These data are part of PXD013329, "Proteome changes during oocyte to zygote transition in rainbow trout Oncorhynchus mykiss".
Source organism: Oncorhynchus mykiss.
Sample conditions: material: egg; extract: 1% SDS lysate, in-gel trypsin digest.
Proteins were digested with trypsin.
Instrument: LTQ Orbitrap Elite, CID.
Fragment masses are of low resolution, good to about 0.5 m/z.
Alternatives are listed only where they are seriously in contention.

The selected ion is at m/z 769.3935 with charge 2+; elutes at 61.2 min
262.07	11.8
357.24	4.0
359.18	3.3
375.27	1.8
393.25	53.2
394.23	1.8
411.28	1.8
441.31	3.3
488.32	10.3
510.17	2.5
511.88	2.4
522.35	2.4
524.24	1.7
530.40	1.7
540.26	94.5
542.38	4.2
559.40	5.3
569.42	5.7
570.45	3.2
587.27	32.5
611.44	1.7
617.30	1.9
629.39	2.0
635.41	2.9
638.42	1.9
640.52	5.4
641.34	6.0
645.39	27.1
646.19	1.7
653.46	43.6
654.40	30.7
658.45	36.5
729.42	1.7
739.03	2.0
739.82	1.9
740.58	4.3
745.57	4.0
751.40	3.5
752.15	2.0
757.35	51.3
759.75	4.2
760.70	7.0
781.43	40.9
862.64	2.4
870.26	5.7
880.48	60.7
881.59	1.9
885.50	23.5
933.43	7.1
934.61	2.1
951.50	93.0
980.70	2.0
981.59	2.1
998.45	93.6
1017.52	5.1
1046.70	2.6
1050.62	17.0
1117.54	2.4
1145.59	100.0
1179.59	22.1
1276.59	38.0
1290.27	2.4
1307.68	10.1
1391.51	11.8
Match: MVQEVAVQLFMDK
Certainty: 99%
Monoisotopic mass: 1536.7680 Da
Mass error: +2.9 ppm
Share of listed intensity explained: 88%
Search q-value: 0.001
Order taken from the database: M1-V2
Peak assignments:
| m/z | ion |
|---|---|
| 262.07 | y2 |
| 359.18 | b3 |
| 393.25 | y3 |
| 394.23 | y3 iso1 |
| 488.32 | b4 |
| 522.35 | y4-H2O |
| 540.26 | y4 |
| 559.40 | a5 |
| 569.42 | b5-H2O |
| 587.27 | b5 |
| 635.41 | y5-H2O |
| 641.34 | b6-NH3 |
| 645.39 | y11-H2O++ |
| 653.46 | y5 |
| 658.45 | b6 |
| 757.35 | b7 |
| 781.43 | y6 |
| 880.48 | y7 |
| 881.59 | y7 iso1 |
| 885.50 | b8 |
| 933.43 | y8-H2O |
| 934.61 | y8-H2O iso1 |
| 951.50 | y8 |
| 981.59 | b9-NH3 |
| 998.45 | b9 |
| 1050.62 | y9 |
| 1117.54 | a10 |
| 1145.59 | b10 |
| 1179.59 | y10 |
| 1276.59 | b11 |
| 1307.68 | y11 |
| 1391.51 | b12 |